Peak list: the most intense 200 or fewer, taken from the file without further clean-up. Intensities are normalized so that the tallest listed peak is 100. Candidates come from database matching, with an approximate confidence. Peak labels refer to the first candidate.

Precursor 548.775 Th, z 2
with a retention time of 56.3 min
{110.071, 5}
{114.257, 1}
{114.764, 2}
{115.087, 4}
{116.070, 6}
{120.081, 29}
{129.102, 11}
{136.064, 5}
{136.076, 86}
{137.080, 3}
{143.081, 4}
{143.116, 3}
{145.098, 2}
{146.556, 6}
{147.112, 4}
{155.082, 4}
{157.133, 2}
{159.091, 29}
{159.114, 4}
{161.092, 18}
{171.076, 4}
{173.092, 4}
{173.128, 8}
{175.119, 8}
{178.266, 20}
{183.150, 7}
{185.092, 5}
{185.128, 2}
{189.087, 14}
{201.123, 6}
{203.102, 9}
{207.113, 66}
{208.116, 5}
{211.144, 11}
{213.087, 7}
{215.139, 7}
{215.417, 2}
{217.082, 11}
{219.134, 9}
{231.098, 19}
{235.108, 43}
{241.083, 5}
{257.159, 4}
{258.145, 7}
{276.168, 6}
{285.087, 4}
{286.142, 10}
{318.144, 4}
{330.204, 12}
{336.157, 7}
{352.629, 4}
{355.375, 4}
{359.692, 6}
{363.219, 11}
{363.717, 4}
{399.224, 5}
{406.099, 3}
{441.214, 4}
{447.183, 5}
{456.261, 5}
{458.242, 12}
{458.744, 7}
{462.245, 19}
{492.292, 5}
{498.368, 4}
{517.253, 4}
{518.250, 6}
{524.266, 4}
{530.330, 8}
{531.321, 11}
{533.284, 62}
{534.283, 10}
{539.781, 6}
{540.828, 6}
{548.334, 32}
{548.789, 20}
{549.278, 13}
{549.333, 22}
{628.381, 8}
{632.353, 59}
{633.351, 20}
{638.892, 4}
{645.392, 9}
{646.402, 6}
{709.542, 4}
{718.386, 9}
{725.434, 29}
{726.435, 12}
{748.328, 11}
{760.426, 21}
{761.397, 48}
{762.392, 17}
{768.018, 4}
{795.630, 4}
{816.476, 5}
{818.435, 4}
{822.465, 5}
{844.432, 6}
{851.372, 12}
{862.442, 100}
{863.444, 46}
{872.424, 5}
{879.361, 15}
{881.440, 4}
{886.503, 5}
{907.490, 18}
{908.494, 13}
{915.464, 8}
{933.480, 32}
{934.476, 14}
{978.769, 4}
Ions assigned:
m/z 175.119: y1
m/z 276.168: y2
m/z 462.245: y3
m/z 533.284: y4
m/z 632.353: y5
m/z 761.397: y6
m/z 862.442: y7
m/z 933.480: y8
m/z 235.108: b2
m/z 336.157: b3
m/z 844.432: y7-H2O
m/z 915.464: y8-H2O
m/z 458.242: y8-H2O^2
m/z 318.144: b3-H2O
m/z 447.183: b4-H2O
m/z 207.113: a2
m/z 145.098: AT-CO internal
m/z 155.082: AT-H2O internal
m/z 173.092: AT internal
m/z 203.102: TE-CO internal
m/z 213.087: TE-H2O internal
m/z 231.098: TE internal
m/z 136.076: immonium Y
m/z 159.091: immonium W
m/z 137.080: immonium Y M+1
m/z 208.116: a2 M+1
m/z 458.744: y8-H2O^2 M+1
m/z 534.283: y4 M+1
m/z 633.351: y5 M+1
m/z 863.444: y7 M+1
m/z 934.476: y8 M+1
Putative peptide: YATEVAWTR
Confidence in the match: secure
Molecular formula: C50H73N13O15
Theoretical neutral mass: 1095.5349 Da
Bond coverage: 8 of 8
From protein: Myeloid-associated differentiation marker (MYADM, Q96S97)
Position in protein: 151-159
Protein's organism: Homo sapiens
Precursor neutral mass: 1095.535 Da
Order not fixed by the main ion series: none

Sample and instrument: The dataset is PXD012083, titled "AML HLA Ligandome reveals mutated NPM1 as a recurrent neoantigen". The sample is from Homo sapiens. Sample conditions: clinical group: acute myeloid leukemia; extract: HLA-bound peptides (immunoprecipitation). The analysis was done without digesting the sample with a protease. Fragmentation = HCD.